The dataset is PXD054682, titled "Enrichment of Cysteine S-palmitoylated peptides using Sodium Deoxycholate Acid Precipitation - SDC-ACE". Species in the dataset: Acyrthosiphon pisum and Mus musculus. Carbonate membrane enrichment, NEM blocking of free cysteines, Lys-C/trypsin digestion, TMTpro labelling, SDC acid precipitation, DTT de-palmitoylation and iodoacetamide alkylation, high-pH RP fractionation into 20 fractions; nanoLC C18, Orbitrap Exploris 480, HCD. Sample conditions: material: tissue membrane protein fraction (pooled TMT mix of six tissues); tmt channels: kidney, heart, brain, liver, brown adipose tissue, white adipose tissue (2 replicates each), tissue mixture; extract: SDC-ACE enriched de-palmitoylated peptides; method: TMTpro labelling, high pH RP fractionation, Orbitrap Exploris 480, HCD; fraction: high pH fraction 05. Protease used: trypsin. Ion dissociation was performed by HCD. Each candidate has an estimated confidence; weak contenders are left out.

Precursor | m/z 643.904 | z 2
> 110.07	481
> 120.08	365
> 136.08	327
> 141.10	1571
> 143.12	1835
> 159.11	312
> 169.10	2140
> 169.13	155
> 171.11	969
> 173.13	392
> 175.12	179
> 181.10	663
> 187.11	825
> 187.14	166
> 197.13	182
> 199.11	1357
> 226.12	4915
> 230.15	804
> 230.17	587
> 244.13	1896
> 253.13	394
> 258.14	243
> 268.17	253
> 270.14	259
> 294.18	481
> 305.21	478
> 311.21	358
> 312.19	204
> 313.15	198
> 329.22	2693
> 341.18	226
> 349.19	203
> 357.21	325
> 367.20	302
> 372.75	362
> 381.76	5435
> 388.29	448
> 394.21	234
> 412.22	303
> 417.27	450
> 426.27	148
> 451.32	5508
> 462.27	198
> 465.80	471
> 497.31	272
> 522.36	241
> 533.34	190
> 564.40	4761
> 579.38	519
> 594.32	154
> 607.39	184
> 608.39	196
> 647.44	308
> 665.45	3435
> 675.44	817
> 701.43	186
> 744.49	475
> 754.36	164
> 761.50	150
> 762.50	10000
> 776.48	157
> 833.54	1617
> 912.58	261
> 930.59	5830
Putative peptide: VSGIPAPTLK[TMTpro]
Match confidence: 99%
Modifications: a TMTpro tag on K10 | Calculated monoisotopic mass: 1285.7930 Da | Share of listed intensity explained: 76% | Source protein: Titin (Ttn, A2ASS6) | Taxon: Mus musculus | Order not fixed by the main ion series: V1-S2
Assignments:
> 110.07	481 <n/a>
> 120.08	365 <n/a>
> 136.08	327 <n/a>
> 141.10	1571 <n/a>
> 143.12	1835 <internal GI-CO>
> 159.11	312 <a2+>
> 169.10	2140 <b2-H2O+>
> 169.13	155 <n/a>
> 171.11	969 <internal GI>
> 173.13	392 <n/a>
> 175.12	179 <n/a>
> 181.10	663 <internal PT-H2O>
> 187.11	825 <b2+>
> 187.14	166 <n/a>
> 197.13	182 <n/a>
> 199.11	1357 <internal PT>
> 226.12	4915 <b3-H2O+>
> 230.15	804 <n/a>
> 230.17	587 <n/a>
> 244.13	1896 <b3+>
> 253.13	394 <n/a>
> 258.14	243 <internal SGI>
> 268.17	253 <internal GIP>
> 270.14	259 <internal APT>
> 294.18	481 <internal PTL-H2O>
> 305.21	478 <intact tag>
> 311.21	358 <n/a>
> 312.19	204 <internal PTL>
> 313.15	198 <n/a>
> 329.22	2693 <a4+>
> 341.18	226 <n/a>
> 349.19	203 <n/a>
> 357.21	325 <b4+>
> 367.20	302 <internal PAPT>
> 372.75	362 <n/a>
> 381.76	5435 <n/a>
> 388.29	448 <n/a>
> 394.21	234 <n/a>
> 412.22	303 <n/a>
> 417.27	450 <y5++>
> 426.27	148 <n/a>
> 451.32	5508 <y1+>
> 462.27	198 <n/a>
> 465.80	471 <y6++>
> 497.31	272 <n/a>
> 522.36	241 <n/a>
> 533.34	190 <n/a>
> 564.40	4761 <y2+>
> 579.38	519 <n/a>
> 594.32	154 <n/a>
> 607.39	184 <n/a>
> 608.39	196 <n/a>
> 647.44	308 <y3-H2O+>
> 665.45	3435 <y3+>
> 675.44	817 <n/a>
> 701.43	186 <n/a>
> 744.49	475 <y4-H2O+>
> 754.36	164 <n/a>
> 761.50	150 <n/a>
> 762.50	10000 <y4+>
> 776.48	157 <n/a>
> 833.54	1617 <y5+>
> 912.58	261 <y6-H2O+>
> 930.59	5830 <y6+>